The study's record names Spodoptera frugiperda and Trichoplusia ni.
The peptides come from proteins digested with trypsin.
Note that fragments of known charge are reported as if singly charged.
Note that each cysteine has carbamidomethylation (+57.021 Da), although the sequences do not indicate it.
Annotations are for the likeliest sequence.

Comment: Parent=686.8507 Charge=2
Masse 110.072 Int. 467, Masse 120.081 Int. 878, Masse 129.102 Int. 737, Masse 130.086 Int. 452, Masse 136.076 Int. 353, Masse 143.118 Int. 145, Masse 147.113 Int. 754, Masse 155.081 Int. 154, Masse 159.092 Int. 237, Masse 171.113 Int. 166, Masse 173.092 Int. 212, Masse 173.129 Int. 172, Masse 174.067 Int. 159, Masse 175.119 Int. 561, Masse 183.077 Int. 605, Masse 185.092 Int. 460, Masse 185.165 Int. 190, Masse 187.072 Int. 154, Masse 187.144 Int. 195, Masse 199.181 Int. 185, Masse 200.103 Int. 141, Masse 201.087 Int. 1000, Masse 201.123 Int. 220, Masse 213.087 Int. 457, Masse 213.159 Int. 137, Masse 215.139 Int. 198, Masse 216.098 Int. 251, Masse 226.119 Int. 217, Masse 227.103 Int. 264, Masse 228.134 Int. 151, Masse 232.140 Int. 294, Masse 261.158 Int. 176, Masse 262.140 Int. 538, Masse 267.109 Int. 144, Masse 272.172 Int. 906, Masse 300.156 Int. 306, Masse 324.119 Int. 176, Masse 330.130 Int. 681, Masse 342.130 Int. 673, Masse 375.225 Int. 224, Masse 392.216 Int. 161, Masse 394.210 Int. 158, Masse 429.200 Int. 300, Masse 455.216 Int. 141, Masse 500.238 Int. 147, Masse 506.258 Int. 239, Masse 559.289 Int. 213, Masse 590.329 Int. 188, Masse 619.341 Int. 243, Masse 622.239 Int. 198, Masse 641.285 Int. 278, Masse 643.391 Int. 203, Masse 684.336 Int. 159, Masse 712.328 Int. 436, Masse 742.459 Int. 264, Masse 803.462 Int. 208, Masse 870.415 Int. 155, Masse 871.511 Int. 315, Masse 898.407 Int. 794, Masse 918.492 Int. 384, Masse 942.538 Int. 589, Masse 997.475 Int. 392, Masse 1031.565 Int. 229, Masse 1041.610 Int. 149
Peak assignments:
* 147.113 = y_1 +K
* 392.216 = y_4 +SSA
* 506.258 = y_5 +N
* 619.341 = y_6 +L
* 803.462 = y_8 +AL
* 918.492 = y_9 +N[Deamidated]
* 1031.565 = y_10 +L
* 213.087 = b_2 +DP
* 342.130 = b_3 +E
* 455.216 = b_4 +L
* 641.285 = b_6 +N[Deamidated]A
* 129.102 = y_1-H2O
* 130.086 = y_1-NH3
* 201.123 = y_2-NH3
* 324.119 = b_3-H2O
* 185.092 = a_2
* 300.156 = LN[Deamidated]A internal
* 429.200 = ELN[Deamidated]A internal
Ranking:
1) DPELN[Deamidated]ALLNSSAK (prob. 99%)
Mods: deamidation on N5
Error: -1.0 ppm
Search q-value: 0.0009